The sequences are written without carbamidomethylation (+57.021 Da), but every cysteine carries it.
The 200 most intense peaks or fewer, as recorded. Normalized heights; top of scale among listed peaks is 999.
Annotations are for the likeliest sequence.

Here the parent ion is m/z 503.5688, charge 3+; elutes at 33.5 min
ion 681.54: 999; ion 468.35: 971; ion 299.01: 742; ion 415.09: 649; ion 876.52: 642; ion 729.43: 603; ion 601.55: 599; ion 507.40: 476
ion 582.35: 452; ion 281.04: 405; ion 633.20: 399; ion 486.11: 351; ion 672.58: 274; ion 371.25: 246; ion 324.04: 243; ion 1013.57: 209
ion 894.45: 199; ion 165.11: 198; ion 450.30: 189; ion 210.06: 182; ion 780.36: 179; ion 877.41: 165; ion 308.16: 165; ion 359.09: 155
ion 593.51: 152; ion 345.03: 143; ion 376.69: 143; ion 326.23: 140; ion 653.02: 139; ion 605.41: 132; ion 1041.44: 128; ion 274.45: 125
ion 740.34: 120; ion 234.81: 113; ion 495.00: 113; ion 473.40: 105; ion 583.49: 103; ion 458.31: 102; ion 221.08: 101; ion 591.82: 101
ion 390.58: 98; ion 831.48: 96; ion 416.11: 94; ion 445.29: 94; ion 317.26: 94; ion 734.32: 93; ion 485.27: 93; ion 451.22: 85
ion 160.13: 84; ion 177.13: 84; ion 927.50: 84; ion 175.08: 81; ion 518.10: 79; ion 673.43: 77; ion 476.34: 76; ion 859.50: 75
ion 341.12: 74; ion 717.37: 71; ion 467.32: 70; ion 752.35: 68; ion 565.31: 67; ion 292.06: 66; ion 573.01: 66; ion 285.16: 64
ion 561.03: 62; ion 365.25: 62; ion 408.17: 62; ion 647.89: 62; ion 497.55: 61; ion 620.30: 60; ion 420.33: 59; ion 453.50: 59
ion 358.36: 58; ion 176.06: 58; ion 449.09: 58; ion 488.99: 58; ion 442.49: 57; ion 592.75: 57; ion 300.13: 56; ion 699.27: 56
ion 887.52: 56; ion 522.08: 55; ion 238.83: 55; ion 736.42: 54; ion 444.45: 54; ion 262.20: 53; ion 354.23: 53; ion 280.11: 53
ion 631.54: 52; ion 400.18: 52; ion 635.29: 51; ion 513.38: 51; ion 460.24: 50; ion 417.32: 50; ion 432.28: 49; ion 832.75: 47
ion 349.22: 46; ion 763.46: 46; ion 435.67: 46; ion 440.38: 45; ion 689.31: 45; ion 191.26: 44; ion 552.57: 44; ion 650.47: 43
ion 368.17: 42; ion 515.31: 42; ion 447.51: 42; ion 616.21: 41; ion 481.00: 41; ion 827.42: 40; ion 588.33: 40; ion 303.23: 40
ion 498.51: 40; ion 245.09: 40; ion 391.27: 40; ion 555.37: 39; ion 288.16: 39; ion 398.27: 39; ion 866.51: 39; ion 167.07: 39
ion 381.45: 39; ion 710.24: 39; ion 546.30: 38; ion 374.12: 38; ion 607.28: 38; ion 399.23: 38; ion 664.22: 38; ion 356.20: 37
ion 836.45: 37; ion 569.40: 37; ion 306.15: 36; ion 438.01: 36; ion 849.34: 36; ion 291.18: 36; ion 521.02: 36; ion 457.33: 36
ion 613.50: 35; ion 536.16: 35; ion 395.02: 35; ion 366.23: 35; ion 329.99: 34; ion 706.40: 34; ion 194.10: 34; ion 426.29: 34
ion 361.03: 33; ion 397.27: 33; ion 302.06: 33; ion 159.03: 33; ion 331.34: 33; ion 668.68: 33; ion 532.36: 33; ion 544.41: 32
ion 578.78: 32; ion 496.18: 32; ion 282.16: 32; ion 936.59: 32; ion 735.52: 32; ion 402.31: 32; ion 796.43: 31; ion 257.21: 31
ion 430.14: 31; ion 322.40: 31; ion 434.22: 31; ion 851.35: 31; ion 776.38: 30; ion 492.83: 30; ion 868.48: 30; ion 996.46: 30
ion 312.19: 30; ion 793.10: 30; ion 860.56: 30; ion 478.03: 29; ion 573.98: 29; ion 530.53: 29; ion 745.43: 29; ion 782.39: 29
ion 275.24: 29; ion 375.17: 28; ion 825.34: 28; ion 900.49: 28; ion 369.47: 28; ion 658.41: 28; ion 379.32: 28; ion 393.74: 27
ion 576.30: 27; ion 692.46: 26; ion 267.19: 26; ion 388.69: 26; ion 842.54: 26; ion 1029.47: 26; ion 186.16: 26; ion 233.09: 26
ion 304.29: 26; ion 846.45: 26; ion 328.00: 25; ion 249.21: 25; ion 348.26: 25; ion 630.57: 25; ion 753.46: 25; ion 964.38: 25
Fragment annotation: 175.08 -> y1, 371.25 -> y3, 468.35 -> y4, 234.81 -> y4++, 582.35 -> y5, 729.43 -> y6, 876.52 -> y7, 1013.57 -> y8, 507.40 -> y8++, 601.55 -> y10++, 681.54 -> y11++, 308.16 -> b2, 633.20 -> b5, 317.26 -> b5++, 780.36 -> b6, 390.58 -> b6++, 927.50 -> b7, 1041.44 -> b8, 450.30 -> y4-H2O, 583.49 -> y5 isotope, 877.41 -> y7 isotope
Proposed peptide: FCGMHFFNPPVR
Estimated probability: 0.99
Theoretical neutral mass: 1507.6853 Da
Mass error: -0.5 ppm
Cleavages seen: 9 of 11
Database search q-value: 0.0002

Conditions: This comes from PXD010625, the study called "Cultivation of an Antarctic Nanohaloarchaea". Cell pellet bead-beaten in RIPA buffer; proteins separated on 3-8% Tris-acetate gel, silver-stained, sliced by size range, reduced, alkylated, trypsin-digested in gel; nanoLC-MS/MS on Orbitrap Fusion Lumos. Experimental condition: run type: fraction series; organism: Candidatus Nanohaloarchaeum antarcticus with Halorubrum lacusprofundi (enrichment co-culture); material: cells (whole cell protein extract); extract: SDS-PAGE gel slice, in-gel trypsin digest; fraction: gel slice 95-175 kDa. Digestion of the proteins employed trypsin. Recorded on Orbitrap Fusion Lumos. The fragment scans are low resolution (about ±0.5 m/z).